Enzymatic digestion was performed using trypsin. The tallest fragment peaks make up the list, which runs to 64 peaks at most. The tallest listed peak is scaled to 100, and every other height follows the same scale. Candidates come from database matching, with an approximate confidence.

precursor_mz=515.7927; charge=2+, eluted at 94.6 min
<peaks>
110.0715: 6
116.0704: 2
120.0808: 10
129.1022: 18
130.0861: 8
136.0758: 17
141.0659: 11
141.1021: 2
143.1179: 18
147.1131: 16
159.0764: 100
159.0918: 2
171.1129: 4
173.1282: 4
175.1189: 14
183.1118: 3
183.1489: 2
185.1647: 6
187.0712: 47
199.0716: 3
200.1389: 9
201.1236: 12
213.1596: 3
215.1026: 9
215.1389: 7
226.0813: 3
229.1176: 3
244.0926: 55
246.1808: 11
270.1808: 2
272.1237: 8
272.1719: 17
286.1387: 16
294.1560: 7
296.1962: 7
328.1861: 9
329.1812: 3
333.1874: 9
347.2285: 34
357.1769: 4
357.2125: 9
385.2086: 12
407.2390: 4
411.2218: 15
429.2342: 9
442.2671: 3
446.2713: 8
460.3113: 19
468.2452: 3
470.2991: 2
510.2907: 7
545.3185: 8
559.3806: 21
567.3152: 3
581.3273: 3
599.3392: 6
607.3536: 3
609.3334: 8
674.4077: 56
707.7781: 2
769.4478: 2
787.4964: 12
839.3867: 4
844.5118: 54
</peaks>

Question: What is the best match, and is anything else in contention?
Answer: DAGLDVITVK
ID confidence: confident, 99%

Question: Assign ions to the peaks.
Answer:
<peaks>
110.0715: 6 [unknown]
116.0704: 2 [unknown]
120.0808: 10 [unknown]
129.1022: 18 [y1-H2O]
130.0861: 8 [y1-NH3]
136.0758: 17 [unknown]
141.0659: 11 [unknown]
141.1021: 2 [unknown]
143.1179: 18 [int. GL-CO]
147.1131: 16 [y1]
159.0764: 100 [a2]
159.0918: 2 [unknown]
171.1129: 4 [int. GL]
173.1282: 4 [int. TV-CO]
175.1189: 14 [unknown]
183.1118: 3 [int. TV-H2O]
183.1489: 2 [unknown]
185.1647: 6 [int. VI-CO]
187.0712: 47 [b2]
199.0716: 3 [unknown]
200.1389: 9 [unknown]
201.1236: 12 [int. TV]
213.1596: 3 [int. VI]
215.1026: 9 [int. DV]
215.1389: 7 [int. IT]
226.0813: 3 [b3-H2O]
229.1176: 3 [int. LD]
244.0926: 55 [b3]
246.1808: 11 [y2]
270.1808: 2 [unknown]
272.1237: 8 [unknown]
272.1719: 17 [unknown]
286.1387: 16 [int. GLD]
294.1560: 7 [unknown]
296.1962: 7 [unknown]
328.1861: 9 [int. LDV]
329.1812: 3 [a4]
333.1874: 9 [unknown]
347.2285: 34 [y3]
357.1769: 4 [b4]
357.2125: 9 [unknown]
385.2086: 12 [int. GLDV]
407.2390: 4 [unknown]
411.2218: 15 [unknown]
429.2342: 9 [int. DVIT]
442.2671: 3 [unknown]
446.2713: 8 [unknown]
460.3113: 19 [y4]
468.2452: 3 [unknown]
470.2991: 2 [unknown]
510.2907: 7 [unknown]
545.3185: 8 [unknown]
559.3806: 21 [y5]
567.3152: 3 [unknown]
581.3273: 3 [unknown]
599.3392: 6 [unknown]
607.3536: 3 [unknown]
609.3334: 8 [unknown]
674.4077: 56 [y6]
707.7781: 2 [unknown]
769.4478: 2 [unknown]
787.4964: 12 [y7]
839.3867: 4 [unknown]
844.5118: 54 [y8]
</peaks>

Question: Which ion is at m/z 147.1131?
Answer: Identity of m/z 147.1131: y1 - the last residue (K), charge 1+.

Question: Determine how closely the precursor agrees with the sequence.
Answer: +0.2 ppm, based on a calculated m/z of 515.7926.